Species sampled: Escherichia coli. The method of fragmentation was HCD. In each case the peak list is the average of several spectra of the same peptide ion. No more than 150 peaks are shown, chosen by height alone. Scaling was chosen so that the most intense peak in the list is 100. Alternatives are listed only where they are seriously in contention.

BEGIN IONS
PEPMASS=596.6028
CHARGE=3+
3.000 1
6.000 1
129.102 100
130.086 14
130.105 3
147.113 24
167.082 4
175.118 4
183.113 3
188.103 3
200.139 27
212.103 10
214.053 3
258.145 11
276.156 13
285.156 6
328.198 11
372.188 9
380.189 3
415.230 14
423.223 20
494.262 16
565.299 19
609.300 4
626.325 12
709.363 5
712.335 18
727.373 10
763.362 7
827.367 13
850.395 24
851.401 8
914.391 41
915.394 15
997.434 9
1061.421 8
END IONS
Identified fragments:
129.102	y1-H2O
914.391	y8
200.139	b2
850.395	y8-CH4SO
147.113	y1
423.223	y3
565.299	y5
712.335	y6
494.262	y4
915.394	y8 M+1
415.230	b4
130.086	y1-NH3
827.367	y7
276.156	y2
626.325	b6
258.145	y2-H2O
328.198	b3
727.373	b7
212.103	PN internal
997.434	y9-CH4SO
851.401	y8-CH4SO M+1
1061.421	y9
763.362	y7-CH4SO
709.363	b7-H2O
609.300	b6-NH3
130.105	y1-H2O M+1
183.113	b2-NH3
Match: AKQSPNTM[Oxidation]SDM[Oxidation]AAFEK
Estimated confidence: 0.99
Modified residues: oxidation on M8 and oxidation on M11 | Molecular formula: C73H118N20O28S2 | Source protein: Cytochrome bo(3) ubiquinol oxidase subunit 2 (cyoA, P0ABJ1) | Species: Escherichia coli